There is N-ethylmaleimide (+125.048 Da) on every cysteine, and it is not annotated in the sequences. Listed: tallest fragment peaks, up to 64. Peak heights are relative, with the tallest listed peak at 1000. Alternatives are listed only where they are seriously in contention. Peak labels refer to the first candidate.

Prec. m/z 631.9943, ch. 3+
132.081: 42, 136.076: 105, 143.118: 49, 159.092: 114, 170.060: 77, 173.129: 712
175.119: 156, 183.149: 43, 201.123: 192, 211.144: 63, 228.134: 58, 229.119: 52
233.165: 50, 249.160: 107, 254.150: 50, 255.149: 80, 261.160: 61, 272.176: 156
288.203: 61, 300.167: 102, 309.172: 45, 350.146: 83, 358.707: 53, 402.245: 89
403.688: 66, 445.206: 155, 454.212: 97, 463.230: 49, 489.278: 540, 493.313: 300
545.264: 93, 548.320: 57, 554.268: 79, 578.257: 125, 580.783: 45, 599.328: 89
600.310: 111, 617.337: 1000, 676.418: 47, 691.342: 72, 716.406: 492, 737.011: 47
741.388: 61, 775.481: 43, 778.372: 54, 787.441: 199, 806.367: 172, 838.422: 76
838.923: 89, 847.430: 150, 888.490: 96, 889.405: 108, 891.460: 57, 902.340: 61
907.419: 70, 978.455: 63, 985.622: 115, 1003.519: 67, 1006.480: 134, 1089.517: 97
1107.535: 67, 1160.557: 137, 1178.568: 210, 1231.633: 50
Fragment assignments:
  175.12 y1 +R
  288.20 y2 +L
  402.25 y3 +N
  489.28 y4 +S
  617.34 y5 +Q
  309.17 y5^2
  716.41 y6 +V
  358.71 y6^2
  787.44 y7 +A
  888.49 y8 +T
  1003.52 y9 +D
  1231.63 y11 +DL
  741.39 y13^2 +HL
  847.43 y15^2 +PD
  201.12 b2 +SL
  778.37 b7
  891.46 b8 +L
  1006.48 b9 +D
  1107.54 b10 +T
  554.27 b10^2
  1178.57 b11 +A
  599.33 y5-18
  600.31 y5-17
  300.17 y5-18^2
  838.42 y15-18^2
  838.92 y15-17^2
  1089.52 b10-18
  545.26 b10-18^2
  1160.56 b11-18
  580.78 b11-18^2
  173.13 a2
  183.15 LP-28 internal
  211.14 LP internal
  228.13 VQ internal
  229.12 LD internal
  350.15 PDH internal
  463.23 LPDH internal
  578.26 PDHLD internal
  691.34 PDHLDL internal
Putative peptide: SLPDHLDLDTAVQSNLR, probability 0.99
Elemental formula: C80H132N24O29
Theoretical neutral mass: 1892.9592 Da
Precursor mass error: +1.0 ppm
Matched intensity: 72%
Backbone bonds with an ion: 13 of 16
Neutral mass: 1892.961 Da

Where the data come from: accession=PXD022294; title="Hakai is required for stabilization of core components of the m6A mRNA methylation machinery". The biological source of the sample is Drosophila melanogaster. Sample details: strain: S2R+; material: cells; genotype: control knockdown (lacZ dsRNA). Digest: trypsin. Mass spectrometer Q Exactive Plus, fragmentation HCD.